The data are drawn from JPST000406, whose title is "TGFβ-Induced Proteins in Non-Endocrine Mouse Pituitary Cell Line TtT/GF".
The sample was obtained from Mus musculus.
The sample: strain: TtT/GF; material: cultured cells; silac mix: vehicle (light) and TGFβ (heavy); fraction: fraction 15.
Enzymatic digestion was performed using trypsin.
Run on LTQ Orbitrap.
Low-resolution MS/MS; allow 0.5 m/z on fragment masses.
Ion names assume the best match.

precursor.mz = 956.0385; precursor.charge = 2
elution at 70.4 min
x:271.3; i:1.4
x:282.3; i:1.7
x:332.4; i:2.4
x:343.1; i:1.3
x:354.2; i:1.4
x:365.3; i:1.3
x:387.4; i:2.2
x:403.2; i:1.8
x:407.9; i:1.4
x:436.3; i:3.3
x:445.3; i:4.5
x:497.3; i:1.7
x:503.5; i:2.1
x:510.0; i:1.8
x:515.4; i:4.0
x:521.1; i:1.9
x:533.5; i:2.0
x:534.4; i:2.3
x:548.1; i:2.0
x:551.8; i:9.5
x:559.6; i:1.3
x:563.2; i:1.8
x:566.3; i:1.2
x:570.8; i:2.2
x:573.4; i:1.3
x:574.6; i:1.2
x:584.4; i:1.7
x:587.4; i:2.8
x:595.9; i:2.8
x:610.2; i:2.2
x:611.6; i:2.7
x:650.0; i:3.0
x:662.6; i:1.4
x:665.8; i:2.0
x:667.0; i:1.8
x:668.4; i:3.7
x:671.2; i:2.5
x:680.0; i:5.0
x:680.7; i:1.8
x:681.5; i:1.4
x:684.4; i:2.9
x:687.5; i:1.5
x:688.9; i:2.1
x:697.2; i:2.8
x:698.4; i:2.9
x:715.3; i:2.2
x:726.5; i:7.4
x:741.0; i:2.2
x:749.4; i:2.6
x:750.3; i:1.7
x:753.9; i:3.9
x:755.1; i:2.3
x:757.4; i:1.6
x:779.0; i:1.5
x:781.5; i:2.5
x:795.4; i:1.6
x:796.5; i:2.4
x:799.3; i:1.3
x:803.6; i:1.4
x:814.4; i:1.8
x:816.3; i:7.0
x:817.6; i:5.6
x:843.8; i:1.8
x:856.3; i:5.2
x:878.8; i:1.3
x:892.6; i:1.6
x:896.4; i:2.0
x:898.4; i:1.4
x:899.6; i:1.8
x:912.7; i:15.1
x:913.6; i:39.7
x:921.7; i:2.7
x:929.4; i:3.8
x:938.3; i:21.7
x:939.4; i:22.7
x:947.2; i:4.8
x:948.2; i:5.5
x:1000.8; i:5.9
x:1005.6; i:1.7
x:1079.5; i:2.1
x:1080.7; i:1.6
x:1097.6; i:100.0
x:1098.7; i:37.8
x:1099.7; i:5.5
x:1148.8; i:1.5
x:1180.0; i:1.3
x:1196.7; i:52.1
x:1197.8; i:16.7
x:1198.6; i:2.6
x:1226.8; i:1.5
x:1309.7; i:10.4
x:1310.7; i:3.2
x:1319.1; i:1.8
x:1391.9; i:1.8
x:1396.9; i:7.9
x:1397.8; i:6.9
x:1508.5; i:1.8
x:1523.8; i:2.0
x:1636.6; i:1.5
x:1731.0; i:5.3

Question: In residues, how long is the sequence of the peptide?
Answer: 18 residues in total.

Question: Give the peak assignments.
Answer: y(4)+ = 503.5 | y(7)+ +EIA = 816.3 | y(8)+ +L = 929.4 | y(10)+ +PA = 1097.6 | y(11)+ +V = 1196.7 | y(12)+ +I = 1309.7 | y(13)+ +S = 1396.9 | y(16)++ +SVQ = 856.3 | b(4)+ = 387.4 | b(5)+ +Q = 515.4 | b(7)+ +SI = 715.3 | b(17)+ = 1731.0 | y(8)-NH3+ = 912.7 | y(10)-H2O+ = 1079.5 | b(7)-NH3+ = 698.4 | b(8)-H2O+ = 796.5 | p-H2O++ = 947.2 | y(10)+ isotope = 1098.7 | y(11)+ isotope = 1197.8 | y(12)+ isotope = 1310.7 | y(13)+ isotope = 1397.8

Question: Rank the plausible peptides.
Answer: ISSVQSIVPALEIANAHR[Label:13C(6)]
Conf.: 99%
Other candidates: none found